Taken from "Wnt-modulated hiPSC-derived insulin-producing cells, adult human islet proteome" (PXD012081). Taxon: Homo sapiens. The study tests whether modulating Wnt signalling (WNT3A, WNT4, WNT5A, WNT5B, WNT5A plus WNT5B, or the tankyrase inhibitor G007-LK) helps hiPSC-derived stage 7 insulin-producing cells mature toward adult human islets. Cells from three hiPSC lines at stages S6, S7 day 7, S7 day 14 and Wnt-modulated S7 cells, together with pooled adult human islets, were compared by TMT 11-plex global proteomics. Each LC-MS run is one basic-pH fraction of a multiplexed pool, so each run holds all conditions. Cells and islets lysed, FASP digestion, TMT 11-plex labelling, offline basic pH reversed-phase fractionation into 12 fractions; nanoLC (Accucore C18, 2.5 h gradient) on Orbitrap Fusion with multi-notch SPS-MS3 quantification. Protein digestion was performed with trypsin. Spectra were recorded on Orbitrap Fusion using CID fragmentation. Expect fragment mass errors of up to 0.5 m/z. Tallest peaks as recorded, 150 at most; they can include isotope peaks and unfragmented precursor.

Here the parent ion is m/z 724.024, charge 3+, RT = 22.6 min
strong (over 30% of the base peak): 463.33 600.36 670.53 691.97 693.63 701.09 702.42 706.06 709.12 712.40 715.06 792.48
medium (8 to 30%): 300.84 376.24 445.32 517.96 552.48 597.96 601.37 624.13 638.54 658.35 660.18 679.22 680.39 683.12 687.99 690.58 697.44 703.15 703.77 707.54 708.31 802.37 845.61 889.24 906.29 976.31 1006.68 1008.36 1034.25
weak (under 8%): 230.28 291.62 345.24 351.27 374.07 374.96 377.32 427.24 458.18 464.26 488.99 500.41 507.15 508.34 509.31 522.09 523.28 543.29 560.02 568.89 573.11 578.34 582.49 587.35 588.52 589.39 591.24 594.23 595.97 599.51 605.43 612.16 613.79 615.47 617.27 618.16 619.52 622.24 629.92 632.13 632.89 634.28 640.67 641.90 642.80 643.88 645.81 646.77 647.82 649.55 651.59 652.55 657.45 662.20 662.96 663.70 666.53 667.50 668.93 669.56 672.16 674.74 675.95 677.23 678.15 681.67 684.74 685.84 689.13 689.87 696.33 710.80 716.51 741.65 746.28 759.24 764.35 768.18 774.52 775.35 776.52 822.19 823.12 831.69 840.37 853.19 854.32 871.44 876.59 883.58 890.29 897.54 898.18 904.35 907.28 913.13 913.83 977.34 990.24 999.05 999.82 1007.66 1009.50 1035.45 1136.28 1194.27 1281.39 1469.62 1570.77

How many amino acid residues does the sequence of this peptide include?
15 residues.

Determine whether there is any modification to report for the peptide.
Yes, the following: a TMT 6/10/11-plex tag on the N-terminus, carbamidomethylation on C8 and a TMT 6/10/11-plex tag on K15.

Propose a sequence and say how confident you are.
{"[TMT6plex]-DYNGLNQC[Carbamidomethyl]SSTTHSK[TMT6plex]": "99%"}

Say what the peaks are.
376.24 is y1 +K[TMT6plex], 463.33 is y2 +S, 600.36 is y3 +H, 300.84 is y3^2, 701.09 is y4 +T, 802.37 is y5 +T, 976.31 is y7 +SS, 622.24 is b3 +[TMT6plex]-DYN, 679.22 is b4 +G, 792.48 is b5 +L, 906.29 is b6 +N, 1034.25 is b7 +Q, 517.96 is b7^2, 597.96 is b8^2 +C[Carbamidomethyl], 1281.39 is b9 +S, 1469.62 is b11 +ST, 683.12 is y4-18, 445.32 is y6^2 or y2-18, 624.13 is y9-17^2 or y9-18^2, 845.61 is b13-18^2 or b13-17^2, 889.24 is y6 or b6-17, 377.32 is y1 isotope, 464.26 is y2 isotope, 601.37 is y3 isotope, 907.28 is b6 isotope, 977.34 is y7 isotope, 1035.45 is b7 isotope

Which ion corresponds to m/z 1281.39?
m/z 1281.39 represents b9, namely the first 9 residues (DYNGLNQCS), charge 1+.

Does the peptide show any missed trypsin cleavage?
Missed cleavages: none.